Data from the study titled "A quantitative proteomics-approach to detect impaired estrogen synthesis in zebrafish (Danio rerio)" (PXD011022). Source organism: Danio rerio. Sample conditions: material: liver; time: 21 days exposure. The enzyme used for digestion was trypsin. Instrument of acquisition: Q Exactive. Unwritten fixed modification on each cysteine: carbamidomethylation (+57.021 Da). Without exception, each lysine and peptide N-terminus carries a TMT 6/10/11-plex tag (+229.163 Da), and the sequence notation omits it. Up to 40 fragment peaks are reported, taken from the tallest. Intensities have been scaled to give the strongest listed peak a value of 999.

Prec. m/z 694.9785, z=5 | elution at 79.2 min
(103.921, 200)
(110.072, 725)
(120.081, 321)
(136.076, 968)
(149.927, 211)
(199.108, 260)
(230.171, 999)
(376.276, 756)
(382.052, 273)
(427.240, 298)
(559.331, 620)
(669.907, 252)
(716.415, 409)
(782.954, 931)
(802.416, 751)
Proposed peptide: ITDENLQSQTTGLYIPEYEEALKK (0.60)
Observed mass: 3469.856 Da
Fragment matches: y1 = 376.28 | y7^2 = 669.91 | y9^2 = 782.95 | b3 = 559.33 | b5 = 802.42 | imm. Y = 136.08 | whole tag = 230.17